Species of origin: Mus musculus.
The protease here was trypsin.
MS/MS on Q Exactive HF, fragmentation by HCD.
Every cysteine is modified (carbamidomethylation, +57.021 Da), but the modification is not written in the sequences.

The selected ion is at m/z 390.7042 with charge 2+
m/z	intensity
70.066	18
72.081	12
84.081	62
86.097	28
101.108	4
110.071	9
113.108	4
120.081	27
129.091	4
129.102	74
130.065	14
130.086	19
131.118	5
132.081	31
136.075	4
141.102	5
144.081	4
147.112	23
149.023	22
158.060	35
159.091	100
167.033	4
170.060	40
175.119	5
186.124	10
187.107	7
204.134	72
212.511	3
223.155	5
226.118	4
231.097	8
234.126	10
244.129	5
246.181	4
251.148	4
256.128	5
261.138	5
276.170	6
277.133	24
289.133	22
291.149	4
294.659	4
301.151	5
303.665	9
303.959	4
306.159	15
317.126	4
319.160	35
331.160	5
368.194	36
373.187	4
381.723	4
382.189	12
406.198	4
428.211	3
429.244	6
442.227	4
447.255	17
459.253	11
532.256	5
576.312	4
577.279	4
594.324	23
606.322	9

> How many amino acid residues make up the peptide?
The peptide is 7 residues long.

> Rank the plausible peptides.
* WFGVSGK: confident, 98%

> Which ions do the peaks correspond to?
72.08 [imm(V)], 84.08 [imm(K-NH3)], 101.11 [imm(K)], 120.08 [imm(F)], 129.10 [y1-H2O], 130.09 [y1-NH3], 147.11 [y1], 159.09 [imm(W)], 186.12 [y2-H2O], 187.11 [y2-NH3], 204.13 [y2], 226.12 [int. GVS-H2O], 244.13 [int. GVS], 301.15 [int. GVSG], 306.16 [a2], 382.19 [prec-NH3++], 429.24 [y5-H2O], 447.26 [y5], 576.31 [y6-H2O], 577.28 [b5], 594.32 [y6]